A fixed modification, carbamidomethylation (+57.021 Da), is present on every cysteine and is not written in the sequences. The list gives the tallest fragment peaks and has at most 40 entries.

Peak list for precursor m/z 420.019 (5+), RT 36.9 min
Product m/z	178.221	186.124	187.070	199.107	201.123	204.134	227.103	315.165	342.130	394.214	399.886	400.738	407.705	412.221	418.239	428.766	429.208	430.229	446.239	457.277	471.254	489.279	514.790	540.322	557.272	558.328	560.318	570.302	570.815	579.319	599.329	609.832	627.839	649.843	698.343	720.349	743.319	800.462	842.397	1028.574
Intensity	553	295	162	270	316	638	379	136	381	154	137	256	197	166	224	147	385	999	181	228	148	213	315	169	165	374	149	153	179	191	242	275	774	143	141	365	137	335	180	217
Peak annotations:
204.134  y2 +GK
430.229  y4 +PE
558.328  y5 +K
800.462  y6 +K(gg)
400.738  y6 2+
457.277  y7 2+ +L
1028.574  y8 +D
514.790  y8 2+
627.839  y10 2+ +PE
842.397  b8
186.124  y2-H2O
315.165  y3-H2O
412.221  y4-H2O
570.302  y9-H2O 2+
187.070  int GE
199.107  int EP-CO
227.103  int EP
342.130  int PED
429.208  int GKNE
471.254  int DLK(gg)
Best candidate: VGKNEQGEPEDLK(gg)KPEGK [highly likely]
Intensity explained: 61% | Cleavages seen: 7 of 17 | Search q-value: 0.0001 | Protein: E3 ubiquitin-protein ligase RNF213 (RNF213, Q63HN8) | Location: 328-345 | Measured neutral mass: 2095.059 Da | Residues the ladder does not order: V1-E8, P9-E10, P15-E16, G17-K18

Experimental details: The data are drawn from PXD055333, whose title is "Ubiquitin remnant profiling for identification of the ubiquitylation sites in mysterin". Organism(s): Homo sapiens. The protease here was trypsin. Setup: Orbitrap Fusion Lumos, HCD.